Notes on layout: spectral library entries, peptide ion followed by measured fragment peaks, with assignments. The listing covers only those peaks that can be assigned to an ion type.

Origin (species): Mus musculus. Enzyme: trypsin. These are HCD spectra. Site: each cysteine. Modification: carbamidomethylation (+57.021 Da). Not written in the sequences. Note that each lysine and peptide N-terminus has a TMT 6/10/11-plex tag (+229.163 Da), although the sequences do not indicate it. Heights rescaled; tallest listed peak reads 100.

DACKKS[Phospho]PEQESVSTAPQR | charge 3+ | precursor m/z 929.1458
* mass: 112.088, relInt: 4, ion: imm(R-NH3)
* mass: 175.120, relInt: 12, ion: y(1)+
* mass: 226.119, relInt: 4, ion: int. PQ
* mass: 230.171, relInt: 34, ion: tag ion
* mass: 345.198, relInt: 7, ion: b(1)+
* mass: 383.205, relInt: 11, ion: y(3)-NH3+
* mass: 400.230, relInt: 9, ion: y(3)+
* mass: 645.897, relInt: 6, ion: b(5)++
* mass: 680.406, relInt: 35, ion: b(6)-H3PO4++
* mass: 845.450, relInt: 7, ion: y(8)+
* mass: 896.488, relInt: 100, ion: precursor-H3PO4+++
* mass: 1058.570, relInt: 4, ion: b(13)-H3PO4++
* mass: 1102.552, relInt: 6, ion: y(10)+
* mass: 1109.088, relInt: 4, ion: b(14)-H3PO4++
* mass: 1172.124, relInt: 4, ion: y(17)-H3PO4++
* mass: 1328.648, relInt: 22, ion: y(12)+
Est. probability: 99%

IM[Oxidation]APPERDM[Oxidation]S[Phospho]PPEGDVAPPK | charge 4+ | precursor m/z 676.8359
* mass: 141.103, relInt: 8, ion: int. AP-CO
* mass: 169.098, relInt: 6, ion: int. AP
* mass: 230.171, relInt: 39, ion: tag ion
* mass: 237.169, relInt: 19, ion: y(2)++
* mass: 285.695, relInt: 55, ion: y(3)++
* mass: 315.260, relInt: 17, ion: a(1)+
* mass: 343.255, relInt: 12, ion: b(1)+
* mass: 376.277, relInt: 56, ion: y(1)+
* mass: 399.152, relInt: 5, ion: int. PEGD
* mass: 426.292, relInt: 5, ion: b(2)-CH4SO+
* mass: 473.330, relInt: 100, ion: y(2)+
* mass: 490.291, relInt: 10, ion: b(2)+
* mass: 496.205, relInt: 12, ion: int. PPEGD
* mass: 497.331, relInt: 8, ion: b(3)-CH4SO+
* mass: 561.329, relInt: 19, ion: b(3)+
* mass: 570.383, relInt: 51, ion: y(3)+
* mass: 578.307, relInt: 7, ion: b(8)++
* mass: 641.421, relInt: 9, ion: y(4)+
* mass: 686.336, relInt: 16, ion: b(10)-H3PO4++
* mass: 686.837, relInt: 18, ion: b(10)-H3PO4++ isotope
* mass: 933.935, relInt: 6, ion: b(15)-H3PO4++
* mass: 934.436, relInt: 10, ion: b(15)-H3PO4++ isotope
Est. probability: 99%